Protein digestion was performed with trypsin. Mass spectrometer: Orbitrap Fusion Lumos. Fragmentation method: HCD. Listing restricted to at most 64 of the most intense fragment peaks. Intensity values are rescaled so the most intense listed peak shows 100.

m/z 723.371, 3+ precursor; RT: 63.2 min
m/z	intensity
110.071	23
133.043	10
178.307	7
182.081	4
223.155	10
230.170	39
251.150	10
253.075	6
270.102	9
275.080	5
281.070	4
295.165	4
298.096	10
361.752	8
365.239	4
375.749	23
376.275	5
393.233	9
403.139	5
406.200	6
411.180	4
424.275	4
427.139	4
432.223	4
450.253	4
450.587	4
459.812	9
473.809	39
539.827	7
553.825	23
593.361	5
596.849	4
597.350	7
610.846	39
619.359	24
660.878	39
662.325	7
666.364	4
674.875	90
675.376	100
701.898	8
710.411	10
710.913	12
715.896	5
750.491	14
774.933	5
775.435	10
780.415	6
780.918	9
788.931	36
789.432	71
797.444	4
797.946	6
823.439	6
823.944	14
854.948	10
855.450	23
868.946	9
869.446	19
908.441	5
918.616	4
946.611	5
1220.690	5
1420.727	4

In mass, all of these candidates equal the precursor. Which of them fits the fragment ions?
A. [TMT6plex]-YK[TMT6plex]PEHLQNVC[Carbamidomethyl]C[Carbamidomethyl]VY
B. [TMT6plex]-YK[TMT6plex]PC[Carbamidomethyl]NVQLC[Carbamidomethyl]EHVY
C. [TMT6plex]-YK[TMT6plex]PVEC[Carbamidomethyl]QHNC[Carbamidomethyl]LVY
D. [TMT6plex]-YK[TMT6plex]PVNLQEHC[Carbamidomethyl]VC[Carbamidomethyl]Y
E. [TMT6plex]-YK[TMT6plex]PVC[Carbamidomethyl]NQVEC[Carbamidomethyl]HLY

Pick E, [TMT6plex]-YK[TMT6plex]PVC[Carbamidomethyl]NQVEC[Carbamidomethyl]HLY. A count of matched b and y ions gives 5 for A, 8 for B, 7 for C, 7 for D and 15 for E.

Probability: 99%
Peak annotations: 110.071 Imm-H, 133.043 Imm-C(cam), 182.081 y1, 230.170 tag ion, 295.165 y2, 365.239 a1, 375.749 b2²⁺, 393.233 b1, 403.139 int(C[Carbamidomethyl]NQ), 411.180 int(C[Carbamidomethyl]HL), 424.275 b3²⁺, 427.139 int(EC[Carbamidomethyl]H), 432.223 y3, 473.809 b4²⁺, 553.825 b5²⁺, 610.846 b6²⁺, 666.364 b7-NH3²⁺, 674.875 b7²⁺, 675.376 b7²⁺ iso1, 715.896 b8-NH3²⁺, 750.491 b2, 780.415 b9-NH3²⁺, 780.918 b9-NH3²⁺ iso1, 788.931 b9²⁺, 868.946 b10²⁺, 918.616 a4, 946.611 b4, 1220.690 b6